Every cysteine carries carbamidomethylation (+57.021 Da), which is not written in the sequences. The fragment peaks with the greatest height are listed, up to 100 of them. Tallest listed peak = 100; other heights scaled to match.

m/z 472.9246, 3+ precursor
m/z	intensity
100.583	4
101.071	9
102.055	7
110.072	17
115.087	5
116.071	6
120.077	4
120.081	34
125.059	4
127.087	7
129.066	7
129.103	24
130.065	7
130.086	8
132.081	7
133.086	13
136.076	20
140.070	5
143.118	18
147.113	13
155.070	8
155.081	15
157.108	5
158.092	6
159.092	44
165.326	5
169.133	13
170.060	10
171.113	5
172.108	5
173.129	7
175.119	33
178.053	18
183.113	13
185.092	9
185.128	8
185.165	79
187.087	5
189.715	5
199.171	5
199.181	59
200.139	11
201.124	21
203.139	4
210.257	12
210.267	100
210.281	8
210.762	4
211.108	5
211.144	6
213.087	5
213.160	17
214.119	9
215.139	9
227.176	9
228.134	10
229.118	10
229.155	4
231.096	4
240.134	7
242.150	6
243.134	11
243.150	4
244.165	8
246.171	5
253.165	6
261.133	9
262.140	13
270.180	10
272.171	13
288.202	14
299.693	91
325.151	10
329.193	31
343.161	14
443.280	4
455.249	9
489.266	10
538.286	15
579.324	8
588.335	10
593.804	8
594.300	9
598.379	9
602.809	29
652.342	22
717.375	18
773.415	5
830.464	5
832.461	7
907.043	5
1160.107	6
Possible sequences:
- IVETNFDLRPGR 0.99
Explained intensity: 32%
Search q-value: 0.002
Order taken from the database: T4-D7, P10-G11
Ion assignments:
102.055,Imm-E
120.081,Imm-F
157.108,y(1)-H2O
158.092,y(1)-NH3
175.119,y(1)
185.165,a(2)
213.160,b(2)
243.150,y(4)^2
299.693,y(5)^2
329.193,y(3)
538.286,y(9)^2
593.804,y(10)-H2O^2
594.300,y(10)-NH3^2
598.379,y(5)
602.809,y(10)^2
652.342,y(11)^2

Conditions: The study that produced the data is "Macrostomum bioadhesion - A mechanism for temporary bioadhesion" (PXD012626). The biological material was derived from Macrostomum lignano. Recorded for this sample: strain: DV1. Cleavage enzyme: trypsin. Measured on Q Exactive (HCD).